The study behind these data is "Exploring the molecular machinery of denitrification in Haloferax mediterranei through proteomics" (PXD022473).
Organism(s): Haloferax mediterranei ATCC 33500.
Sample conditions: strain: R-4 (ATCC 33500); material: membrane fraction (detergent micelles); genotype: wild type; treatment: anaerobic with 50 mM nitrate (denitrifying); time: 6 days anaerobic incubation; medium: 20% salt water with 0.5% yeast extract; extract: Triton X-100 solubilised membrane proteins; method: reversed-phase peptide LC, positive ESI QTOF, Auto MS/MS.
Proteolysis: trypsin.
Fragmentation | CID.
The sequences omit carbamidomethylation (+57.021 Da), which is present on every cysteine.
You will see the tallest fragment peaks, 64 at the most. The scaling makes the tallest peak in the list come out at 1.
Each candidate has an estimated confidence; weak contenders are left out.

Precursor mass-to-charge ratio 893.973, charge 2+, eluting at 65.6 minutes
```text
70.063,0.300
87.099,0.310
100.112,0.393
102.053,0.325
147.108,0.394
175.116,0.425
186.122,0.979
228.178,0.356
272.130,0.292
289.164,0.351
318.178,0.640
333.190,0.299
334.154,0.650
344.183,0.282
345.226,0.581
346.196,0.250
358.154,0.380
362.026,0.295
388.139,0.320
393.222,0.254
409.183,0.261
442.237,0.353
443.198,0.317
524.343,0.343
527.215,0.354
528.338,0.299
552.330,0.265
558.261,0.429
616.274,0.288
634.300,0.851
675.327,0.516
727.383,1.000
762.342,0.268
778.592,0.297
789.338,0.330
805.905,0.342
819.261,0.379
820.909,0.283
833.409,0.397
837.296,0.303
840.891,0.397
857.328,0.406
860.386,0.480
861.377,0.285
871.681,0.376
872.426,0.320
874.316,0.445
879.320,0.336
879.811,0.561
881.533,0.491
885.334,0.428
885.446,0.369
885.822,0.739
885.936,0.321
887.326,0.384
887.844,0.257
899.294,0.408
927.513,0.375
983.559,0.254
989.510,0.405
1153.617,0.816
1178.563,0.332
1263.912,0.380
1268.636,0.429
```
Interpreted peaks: 318.18 [y4] | 927.51 [y11] | 1153.62 [y13] | 1268.64 [y14] | 727.38 [y16²⁺] | 334.15 [b2] | 634.30 [b5] | 860.39 [b7] | 820.91 [b17²⁺] | 186.12 [y2-H2O] | 885.45 [precursor-NH3²⁺] | 333.19 [internal-FGK] | 70.06 [imm(P)]
Top candidate: WFGKDPEPALASGLGGGK [0.90]
Cleavages seen: 6 of 17; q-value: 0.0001; Measured neutral mass: 1785.931 Da